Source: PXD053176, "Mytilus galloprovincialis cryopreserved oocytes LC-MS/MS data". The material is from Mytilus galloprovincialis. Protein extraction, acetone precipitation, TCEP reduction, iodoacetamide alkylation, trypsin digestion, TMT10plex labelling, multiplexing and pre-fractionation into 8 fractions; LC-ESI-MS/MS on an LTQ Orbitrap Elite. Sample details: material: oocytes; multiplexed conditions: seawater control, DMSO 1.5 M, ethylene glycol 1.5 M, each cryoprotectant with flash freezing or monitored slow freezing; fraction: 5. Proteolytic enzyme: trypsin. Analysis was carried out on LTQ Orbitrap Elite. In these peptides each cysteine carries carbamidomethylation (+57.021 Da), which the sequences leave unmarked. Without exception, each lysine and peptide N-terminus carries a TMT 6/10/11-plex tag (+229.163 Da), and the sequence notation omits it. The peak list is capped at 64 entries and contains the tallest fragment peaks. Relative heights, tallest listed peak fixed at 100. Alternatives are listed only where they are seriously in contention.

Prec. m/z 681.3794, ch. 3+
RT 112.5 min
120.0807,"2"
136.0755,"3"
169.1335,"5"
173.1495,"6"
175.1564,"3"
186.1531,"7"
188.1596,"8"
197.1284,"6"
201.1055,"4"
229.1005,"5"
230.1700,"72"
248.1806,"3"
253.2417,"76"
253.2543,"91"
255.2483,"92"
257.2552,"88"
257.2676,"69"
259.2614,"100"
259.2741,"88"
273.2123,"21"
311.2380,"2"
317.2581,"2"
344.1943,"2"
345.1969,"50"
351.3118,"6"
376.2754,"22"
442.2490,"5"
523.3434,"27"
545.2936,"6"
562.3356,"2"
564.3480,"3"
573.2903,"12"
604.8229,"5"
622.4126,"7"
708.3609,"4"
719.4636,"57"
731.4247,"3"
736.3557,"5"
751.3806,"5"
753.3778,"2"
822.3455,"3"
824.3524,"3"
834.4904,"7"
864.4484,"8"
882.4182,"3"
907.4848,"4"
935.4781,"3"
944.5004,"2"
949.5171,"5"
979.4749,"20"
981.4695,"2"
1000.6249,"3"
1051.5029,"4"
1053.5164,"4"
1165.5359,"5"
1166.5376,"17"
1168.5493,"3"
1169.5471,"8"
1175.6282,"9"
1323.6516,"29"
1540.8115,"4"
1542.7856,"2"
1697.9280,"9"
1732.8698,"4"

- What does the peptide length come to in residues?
  A total of 11 residues.

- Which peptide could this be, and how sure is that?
  DPMYKDDPVFK 99%

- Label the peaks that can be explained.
  376.2754 → y1
523.3434 → y2
622.4126 → y3
719.4636 → y4
834.4904 → y5
949.5171 → y6
1697.9280 → y10
345.1969 → b1
442.2490 → b2
573.2903 → b3
736.3557 → b4
604.8229 → b6++
1323.6516 → b7
545.2936 → a3
708.3609 → a4
344.1943 → int(PVF)
751.3806 → int(YKDD)
864.4484 → int(PMYKD)
979.4749 → int(PMYKDD)
120.0807 → immonium F
136.0755 → immonium Y
230.1700 → intact tag

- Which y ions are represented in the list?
  y1, y2, y3, y4, y5, y6 and y10.